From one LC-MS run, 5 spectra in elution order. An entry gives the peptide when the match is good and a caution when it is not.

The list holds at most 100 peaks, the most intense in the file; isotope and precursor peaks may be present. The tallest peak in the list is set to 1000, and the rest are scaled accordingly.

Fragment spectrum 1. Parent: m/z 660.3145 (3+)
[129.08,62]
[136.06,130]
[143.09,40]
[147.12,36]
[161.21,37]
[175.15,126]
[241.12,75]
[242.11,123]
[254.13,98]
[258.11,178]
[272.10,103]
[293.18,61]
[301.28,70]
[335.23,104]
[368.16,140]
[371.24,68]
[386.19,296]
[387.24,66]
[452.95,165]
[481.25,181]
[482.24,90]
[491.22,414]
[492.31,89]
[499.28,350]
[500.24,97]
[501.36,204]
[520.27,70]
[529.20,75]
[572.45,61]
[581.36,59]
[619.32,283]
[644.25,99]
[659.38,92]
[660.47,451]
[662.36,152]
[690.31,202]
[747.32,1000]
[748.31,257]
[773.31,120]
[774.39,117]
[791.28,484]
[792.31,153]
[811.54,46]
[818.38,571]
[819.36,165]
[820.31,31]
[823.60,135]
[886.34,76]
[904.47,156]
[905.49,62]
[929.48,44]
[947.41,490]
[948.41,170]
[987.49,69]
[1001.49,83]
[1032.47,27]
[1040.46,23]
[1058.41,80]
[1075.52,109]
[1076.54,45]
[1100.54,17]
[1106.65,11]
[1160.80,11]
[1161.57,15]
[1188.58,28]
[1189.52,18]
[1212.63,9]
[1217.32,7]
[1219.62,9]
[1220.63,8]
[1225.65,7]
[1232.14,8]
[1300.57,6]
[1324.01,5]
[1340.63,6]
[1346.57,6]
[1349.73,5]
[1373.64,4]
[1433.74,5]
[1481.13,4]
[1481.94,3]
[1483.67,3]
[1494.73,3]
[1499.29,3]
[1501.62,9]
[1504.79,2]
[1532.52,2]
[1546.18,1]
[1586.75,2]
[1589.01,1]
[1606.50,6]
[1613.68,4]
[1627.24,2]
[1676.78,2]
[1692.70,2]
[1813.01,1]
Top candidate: (+42.01)-TQNIYELQEAGAQGVC(+57.02)R (moderate)
What each peak is: 136.06 = imm(Y), 175.15 = y1+, 254.13 = b2-H2O+, 272.10 = b2+, 335.23 = y2+, 368.16 = b3-H2O+, 386.19 = b3+, 387.24 = b3+ M+1, 452.95 = b7++, 481.25 = b4-H2O+, 491.22 = y4+, 492.31 = y4+ M+1, 499.28 = b4+, 500.24 = b4+ M+1, 529.20 = y10-H2O++, 572.45 = b9-H2O++, 581.36 = b9++, 619.32 = y5+, 644.25 = b5-H2O+, 662.36 = b5+, 690.31 = y6+, 747.32 = y7+, 748.31 = y7+ M+1, 773.31 = b6-H2O+ or b14++, 791.28 = b6+, 792.31 = b6+ M+1, 818.38 = y8+, 819.36 = y8+ M+1, 886.34 = b7-H2O+, 904.47 = b7+, 905.49 = b7+ M+1, 929.48 = y9-H2O+, 947.41 = y9+, 948.41 = y9+ M+1, 1032.47 = b8+, 1058.41 = y10-NH3+, 1075.52 = y10+, 1076.54 = y10+ M+1, 1161.57 = b9+, 1188.58 = y11+, 1189.52 = y11+ M+1

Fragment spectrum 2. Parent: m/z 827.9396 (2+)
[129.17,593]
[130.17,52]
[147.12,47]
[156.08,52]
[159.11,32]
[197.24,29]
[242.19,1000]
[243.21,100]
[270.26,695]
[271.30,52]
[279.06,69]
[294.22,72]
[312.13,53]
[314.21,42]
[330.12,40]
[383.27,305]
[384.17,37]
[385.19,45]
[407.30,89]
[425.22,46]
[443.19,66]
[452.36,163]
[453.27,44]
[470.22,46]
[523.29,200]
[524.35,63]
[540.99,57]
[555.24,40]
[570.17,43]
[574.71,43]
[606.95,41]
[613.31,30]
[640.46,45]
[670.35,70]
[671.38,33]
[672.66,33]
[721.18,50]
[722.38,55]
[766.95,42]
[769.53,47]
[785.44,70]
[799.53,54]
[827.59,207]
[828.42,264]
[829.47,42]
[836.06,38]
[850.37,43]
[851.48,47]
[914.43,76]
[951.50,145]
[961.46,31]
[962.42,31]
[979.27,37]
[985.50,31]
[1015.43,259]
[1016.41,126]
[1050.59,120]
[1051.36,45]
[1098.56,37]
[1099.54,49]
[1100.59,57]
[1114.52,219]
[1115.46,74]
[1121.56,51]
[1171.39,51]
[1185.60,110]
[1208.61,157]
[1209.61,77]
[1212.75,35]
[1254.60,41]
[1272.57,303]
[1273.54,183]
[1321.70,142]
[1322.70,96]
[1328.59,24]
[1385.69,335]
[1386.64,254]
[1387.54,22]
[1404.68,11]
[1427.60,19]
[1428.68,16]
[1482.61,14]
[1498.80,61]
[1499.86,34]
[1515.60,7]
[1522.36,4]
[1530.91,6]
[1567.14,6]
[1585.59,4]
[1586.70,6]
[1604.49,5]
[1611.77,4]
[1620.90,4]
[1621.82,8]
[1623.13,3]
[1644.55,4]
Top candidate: (+57.02)-VLLSAVTENTYLM(+15.99)K (strong)
What each peak is: 129.17 = a1+, 147.12 = y1+, 242.19 = a2+, 270.26 = b2+, 294.22 = y2+, 383.27 = b3+, 384.17 = b3+ M+1, 407.30 = y3+, 452.36 = b4-H2O+, 470.22 = b4+, 523.29 = b5-H2O+, 570.17 = y4+, 640.46 = b6+, 671.38 = y5+, 785.44 = y6+, 914.43 = y7+, 1015.43 = y8+, 1016.41 = y8+ M+1, 1114.52 = y9+, 1115.46 = y9+ M+1, 1185.60 = y10+, 1254.60 = y11-H2O+, 1272.57 = y11+, 1273.54 = y11+ M+1, 1385.69 = y12+, 1386.64 = y12+ M+1, 1498.80 = y13+, 1499.86 = y13+ M+1

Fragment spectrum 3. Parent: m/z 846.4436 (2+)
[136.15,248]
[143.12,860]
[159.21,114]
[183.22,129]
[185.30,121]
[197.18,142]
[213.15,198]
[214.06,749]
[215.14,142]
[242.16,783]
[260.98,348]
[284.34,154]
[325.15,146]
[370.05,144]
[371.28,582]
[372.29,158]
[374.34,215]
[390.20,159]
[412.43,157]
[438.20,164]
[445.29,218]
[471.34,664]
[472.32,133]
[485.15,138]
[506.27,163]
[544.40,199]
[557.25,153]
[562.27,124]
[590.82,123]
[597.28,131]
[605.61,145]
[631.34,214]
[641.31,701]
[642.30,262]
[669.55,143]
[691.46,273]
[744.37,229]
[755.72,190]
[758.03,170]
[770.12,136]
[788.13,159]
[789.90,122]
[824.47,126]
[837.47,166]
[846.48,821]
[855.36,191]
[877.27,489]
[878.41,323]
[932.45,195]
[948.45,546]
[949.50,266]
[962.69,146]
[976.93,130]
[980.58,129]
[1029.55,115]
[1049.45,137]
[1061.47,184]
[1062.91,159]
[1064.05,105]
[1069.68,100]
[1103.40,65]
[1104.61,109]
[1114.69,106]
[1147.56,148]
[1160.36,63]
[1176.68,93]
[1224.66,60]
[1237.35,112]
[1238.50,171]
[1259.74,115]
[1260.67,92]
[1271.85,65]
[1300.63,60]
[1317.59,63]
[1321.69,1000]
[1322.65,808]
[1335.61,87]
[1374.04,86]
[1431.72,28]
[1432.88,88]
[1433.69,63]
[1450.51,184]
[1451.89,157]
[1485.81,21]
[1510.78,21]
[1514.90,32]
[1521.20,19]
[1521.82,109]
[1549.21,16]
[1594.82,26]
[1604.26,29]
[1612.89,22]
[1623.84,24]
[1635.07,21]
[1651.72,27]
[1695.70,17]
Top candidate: (+57.02)-IAEPYIAWGYPNLK (moderate)
What each peak is: 136.15 = imm(Y), 143.12 = a1+, 159.21 = imm(W), 214.06 = a2+, 242.16 = b2+, 371.28 = b3+, 372.29 = b3+ M+1, 374.34 = y3+, 471.34 = y4+, 472.32 = y4+ M+1, 631.34 = b5+, 691.46 = y6+, 744.37 = b6+, 837.47 = parent-H2O++, 877.27 = y7+, 878.41 = y7+ M+1, 948.45 = y8+, 949.50 = y8+ M+1, 1061.47 = y9+, 1224.66 = y10+, 1300.63 = b11-H2O+, 1321.69 = y11+, 1322.65 = y11+ M+1, 1432.88 = b12+ or y12-H2O+, 1450.51 = y12+, 1521.82 = y13+

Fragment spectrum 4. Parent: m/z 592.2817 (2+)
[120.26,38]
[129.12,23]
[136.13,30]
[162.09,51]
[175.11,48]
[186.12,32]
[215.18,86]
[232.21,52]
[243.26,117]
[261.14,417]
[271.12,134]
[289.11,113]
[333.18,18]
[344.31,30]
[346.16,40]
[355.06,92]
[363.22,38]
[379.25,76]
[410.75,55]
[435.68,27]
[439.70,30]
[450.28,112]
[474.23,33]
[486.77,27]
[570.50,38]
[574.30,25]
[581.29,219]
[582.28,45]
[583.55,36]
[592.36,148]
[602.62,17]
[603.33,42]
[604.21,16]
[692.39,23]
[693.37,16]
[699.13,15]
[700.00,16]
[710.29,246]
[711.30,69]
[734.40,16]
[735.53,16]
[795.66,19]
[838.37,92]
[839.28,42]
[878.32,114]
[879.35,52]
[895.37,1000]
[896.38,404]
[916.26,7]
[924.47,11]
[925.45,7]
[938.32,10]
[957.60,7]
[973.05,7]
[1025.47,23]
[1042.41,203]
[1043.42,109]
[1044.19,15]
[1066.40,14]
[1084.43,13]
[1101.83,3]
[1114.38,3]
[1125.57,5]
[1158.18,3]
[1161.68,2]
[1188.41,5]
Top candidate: (+42.01)-VFGQEMAFGR (strong)
What each peak is: 175.11 = y1+, 215.18 = y2-NH3+, 232.21 = y2+, 261.14 = a2+, 271.12 = b2-H2O+, 289.11 = b2+, 346.16 = b3+, 379.25 = y3+, 410.75 = y7-H2O++, 450.28 = y4+, 474.23 = b4+, 581.29 = y5+, 582.28 = y5+ M+1, 603.33 = b5+, 604.21 = b5+ M+1, 692.39 = y6-H2O+, 710.29 = y6+, 711.30 = y6+ M+1, 838.37 = y7+, 839.28 = y7+ M+1, 878.32 = y8-NH3+, 879.35 = y8-NH3+ M+1, 895.37 = y8+, 896.38 = y8+ M+1, 1025.47 = y9-NH3+, 1042.41 = y9+, 1043.42 = y9+ M+1

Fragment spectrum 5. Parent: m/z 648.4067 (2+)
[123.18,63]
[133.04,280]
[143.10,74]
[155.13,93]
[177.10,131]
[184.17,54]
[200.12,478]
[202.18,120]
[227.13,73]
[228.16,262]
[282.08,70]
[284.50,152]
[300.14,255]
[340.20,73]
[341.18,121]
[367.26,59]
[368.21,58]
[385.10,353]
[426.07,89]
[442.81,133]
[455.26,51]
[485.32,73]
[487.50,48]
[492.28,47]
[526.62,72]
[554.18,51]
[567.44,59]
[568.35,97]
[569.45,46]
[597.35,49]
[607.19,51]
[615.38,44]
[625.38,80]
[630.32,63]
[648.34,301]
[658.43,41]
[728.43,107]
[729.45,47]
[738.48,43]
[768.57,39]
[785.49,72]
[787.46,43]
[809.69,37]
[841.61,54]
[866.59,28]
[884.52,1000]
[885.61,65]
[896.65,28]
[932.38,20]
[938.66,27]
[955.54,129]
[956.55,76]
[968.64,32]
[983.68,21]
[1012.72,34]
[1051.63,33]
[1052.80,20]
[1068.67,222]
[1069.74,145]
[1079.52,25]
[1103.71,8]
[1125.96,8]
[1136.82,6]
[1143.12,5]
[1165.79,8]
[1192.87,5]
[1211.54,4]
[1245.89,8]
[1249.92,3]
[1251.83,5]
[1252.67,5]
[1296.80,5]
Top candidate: (+57.02)-GILNILQLNLK (moderate)
What each peak is: 200.12 = a2+, 228.16 = b2+, 341.18 = b3+, 455.26 = b4+, 568.35 = b5+, 569.45 = b5+ M+1, 597.35 = y5-H2O+, 615.38 = y5+, 728.43 = y6+, 729.45 = y6+ M+1, 841.61 = y7+, 955.54 = y8+, 956.55 = y8+ M+1, 1051.63 = y9-NH3+, 1052.80 = y9-NH3+ M+1, 1068.67 = y9+, 1069.74 = y9+ M+1

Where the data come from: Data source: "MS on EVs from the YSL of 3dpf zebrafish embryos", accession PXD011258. Sample species: Danio rerio. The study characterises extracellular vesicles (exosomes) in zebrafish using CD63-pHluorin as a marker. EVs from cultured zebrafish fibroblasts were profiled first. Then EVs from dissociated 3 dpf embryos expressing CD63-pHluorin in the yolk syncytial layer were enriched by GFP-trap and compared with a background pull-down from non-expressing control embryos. Conditions of this sample: material: extracellular vesicles. Protease: trypsin. How were the spectra acquired? On LTQ Orbitrap, using HCD. Fragment m/z values are accurate only to about 0.5.